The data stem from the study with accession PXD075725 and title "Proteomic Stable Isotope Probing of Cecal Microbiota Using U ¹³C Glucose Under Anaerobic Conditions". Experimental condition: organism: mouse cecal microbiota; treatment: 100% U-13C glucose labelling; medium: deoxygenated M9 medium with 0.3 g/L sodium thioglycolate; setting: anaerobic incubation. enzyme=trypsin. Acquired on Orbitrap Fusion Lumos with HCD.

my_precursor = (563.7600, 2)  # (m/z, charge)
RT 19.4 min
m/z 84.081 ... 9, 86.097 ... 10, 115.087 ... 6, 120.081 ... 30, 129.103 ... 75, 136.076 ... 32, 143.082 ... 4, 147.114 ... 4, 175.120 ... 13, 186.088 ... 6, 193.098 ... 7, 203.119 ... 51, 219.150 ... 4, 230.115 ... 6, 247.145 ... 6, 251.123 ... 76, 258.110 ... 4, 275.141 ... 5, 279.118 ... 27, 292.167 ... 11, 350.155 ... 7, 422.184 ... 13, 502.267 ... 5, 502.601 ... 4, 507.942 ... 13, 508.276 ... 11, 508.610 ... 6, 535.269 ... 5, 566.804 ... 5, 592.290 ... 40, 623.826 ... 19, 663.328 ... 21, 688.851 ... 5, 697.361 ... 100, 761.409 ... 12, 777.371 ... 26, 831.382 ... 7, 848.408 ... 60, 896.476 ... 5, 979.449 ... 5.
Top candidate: FMANAGIC[Carbamidomethyl]SR
Probability: 75%
Alternative assignments: FMANAGLC[Carbamidomethyl]SR (confidence 25%)
I/L variants: identical fragment masses.
Measured neutral mass: 1125.505 Da
Peak labels (best match):
a2	251.123
y8	848.408
y5	592.290
imm(F)	120.081
b2	279.118
y7	777.371
y6	663.328
y1	175.120
y3	422.184
imm(L/I)	86.097
b3	350.155
y8-NH3	831.382
internal AN	186.088
y4	535.269
y9	979.449